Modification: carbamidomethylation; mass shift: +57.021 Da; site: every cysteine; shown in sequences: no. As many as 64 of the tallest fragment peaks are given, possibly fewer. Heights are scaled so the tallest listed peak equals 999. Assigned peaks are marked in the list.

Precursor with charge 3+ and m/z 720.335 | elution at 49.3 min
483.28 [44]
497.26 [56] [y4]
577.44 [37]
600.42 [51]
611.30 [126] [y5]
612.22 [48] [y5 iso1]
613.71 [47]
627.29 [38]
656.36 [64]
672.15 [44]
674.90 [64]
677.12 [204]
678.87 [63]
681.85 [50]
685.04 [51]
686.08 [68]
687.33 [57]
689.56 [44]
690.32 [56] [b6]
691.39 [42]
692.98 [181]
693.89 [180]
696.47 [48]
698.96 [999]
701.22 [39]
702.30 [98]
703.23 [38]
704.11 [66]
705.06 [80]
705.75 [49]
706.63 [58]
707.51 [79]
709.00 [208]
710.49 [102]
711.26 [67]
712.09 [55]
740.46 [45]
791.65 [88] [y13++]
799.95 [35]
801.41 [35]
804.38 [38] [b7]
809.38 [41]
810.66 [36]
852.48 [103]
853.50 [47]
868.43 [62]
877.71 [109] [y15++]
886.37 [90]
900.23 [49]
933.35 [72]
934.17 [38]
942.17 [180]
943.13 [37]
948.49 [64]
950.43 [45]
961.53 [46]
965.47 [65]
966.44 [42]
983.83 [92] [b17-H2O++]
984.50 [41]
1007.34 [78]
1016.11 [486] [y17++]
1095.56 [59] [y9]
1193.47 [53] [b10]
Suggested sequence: KM(+15.99)EGDLNEMEIQ(+0.98)LNHANR, possible; KM(+15.99)EGDLNEMEIQLN(+0.98)HANR, unlikely

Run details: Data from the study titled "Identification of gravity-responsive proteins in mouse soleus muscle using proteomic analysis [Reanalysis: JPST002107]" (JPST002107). Taxonomy: Mus musculus. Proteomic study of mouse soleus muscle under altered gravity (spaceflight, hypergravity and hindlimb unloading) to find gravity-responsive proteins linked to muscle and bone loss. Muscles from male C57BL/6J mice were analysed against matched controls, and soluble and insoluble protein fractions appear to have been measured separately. Peptides were generated by digestion with trypsin. Which instrument and fragmentation? LTQ Orbitrap Elite and CID. Fragment masses are of low resolution, good to about 0.5 m/z.